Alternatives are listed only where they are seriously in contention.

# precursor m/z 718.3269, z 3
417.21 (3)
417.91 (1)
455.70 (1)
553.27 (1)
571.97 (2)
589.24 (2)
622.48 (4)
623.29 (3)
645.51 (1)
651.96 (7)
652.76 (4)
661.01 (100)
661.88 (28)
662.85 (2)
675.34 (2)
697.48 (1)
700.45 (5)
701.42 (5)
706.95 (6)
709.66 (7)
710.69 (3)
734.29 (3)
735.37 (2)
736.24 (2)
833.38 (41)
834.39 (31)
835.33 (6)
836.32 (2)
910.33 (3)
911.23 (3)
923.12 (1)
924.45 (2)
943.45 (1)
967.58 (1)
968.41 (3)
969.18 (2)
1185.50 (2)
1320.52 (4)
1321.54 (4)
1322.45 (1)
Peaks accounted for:
m/z 661.01: y12(2+)
m/z 833.38: b7
m/z 651.96: y12-H2O(2+)
m/z 622.48: b11(2+)
m/z 1320.52: y12
m/z 1321.54: y12 iso1
m/z 734.29: b6
m/z 910.33: y8
m/z 417.21: b7(2+)
Putative peptide: RLGDEYVPPDTPEGDSDYK
Posterior probability: 0.90
Mods: none; Chemical formula: C93H137N23O36; Matched intensity: 56%; Cleavages seen: 3 of 18; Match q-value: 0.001; Source protein: Phospholipase D (KP509_21G083200, A0A8T2SBY7); Taxon: Ceratopteris richardii; Order not fixed by the main ion series: R1-Y6, P8-T11, P12-K19

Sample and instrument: The sample under study is from Ceratopteris richardii. Conditions of this sample: run type: fraction series; material: frond extract; extract: native extract, size exclusion chromatography. The peptides result from digestion with trypsin. The peptides were measured on Orbitrap Fusion. Fragment m/z values are accurate only to about 0.5.